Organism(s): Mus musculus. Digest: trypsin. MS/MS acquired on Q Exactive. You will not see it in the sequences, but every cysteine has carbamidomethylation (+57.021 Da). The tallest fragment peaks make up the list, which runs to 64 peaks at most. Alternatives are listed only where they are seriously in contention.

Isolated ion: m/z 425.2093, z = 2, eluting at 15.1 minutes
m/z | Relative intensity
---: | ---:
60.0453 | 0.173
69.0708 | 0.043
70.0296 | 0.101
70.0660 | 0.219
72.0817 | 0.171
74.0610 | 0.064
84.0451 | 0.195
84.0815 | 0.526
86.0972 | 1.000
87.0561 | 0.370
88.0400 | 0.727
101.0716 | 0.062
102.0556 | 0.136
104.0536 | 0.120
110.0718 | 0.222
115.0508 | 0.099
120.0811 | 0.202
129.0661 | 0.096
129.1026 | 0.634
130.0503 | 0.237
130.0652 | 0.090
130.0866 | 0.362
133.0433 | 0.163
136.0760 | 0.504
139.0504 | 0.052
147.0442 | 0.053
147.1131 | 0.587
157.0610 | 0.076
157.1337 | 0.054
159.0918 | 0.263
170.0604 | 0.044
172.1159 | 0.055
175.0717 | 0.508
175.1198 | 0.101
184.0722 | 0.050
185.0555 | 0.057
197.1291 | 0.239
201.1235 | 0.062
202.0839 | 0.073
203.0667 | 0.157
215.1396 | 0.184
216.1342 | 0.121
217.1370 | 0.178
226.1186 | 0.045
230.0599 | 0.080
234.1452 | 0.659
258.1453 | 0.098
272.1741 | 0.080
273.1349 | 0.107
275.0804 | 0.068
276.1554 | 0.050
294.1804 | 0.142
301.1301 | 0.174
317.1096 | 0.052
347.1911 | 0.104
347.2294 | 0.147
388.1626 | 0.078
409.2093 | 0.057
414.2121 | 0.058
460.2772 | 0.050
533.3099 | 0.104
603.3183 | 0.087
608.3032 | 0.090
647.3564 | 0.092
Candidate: DSNWISK
Confidence in the match: 0.99
Modified residues: none | Intensity explained: 60% | Cleavages seen: 5 of 6 | Taxon: Mus musculus | Residues whose order the peaks leave open: D1-S2
Interpreted peaks:
mz,ion
147.11,y1
234.15,y2
347.23,y3
533.31,y4
647.36,y5
203.07,b2
317.11,b3
129.10,y1-H2O
130.09,y1-NH3
216.13,y2-H2O
185.06,b2-H2O
88.04,a1
175.07,a2
184.07,int(SN-H2O)
201.12,int(IS)
202.08,int(SN)
273.13,int(NW-CO)
301.13,int(NW)
388.16,int(SNW)
414.21,int(NWI)
60.05,immonium S
84.08,immonium K-NH3
86.10,immonium L/I
87.06,immonium N
159.09,immonium W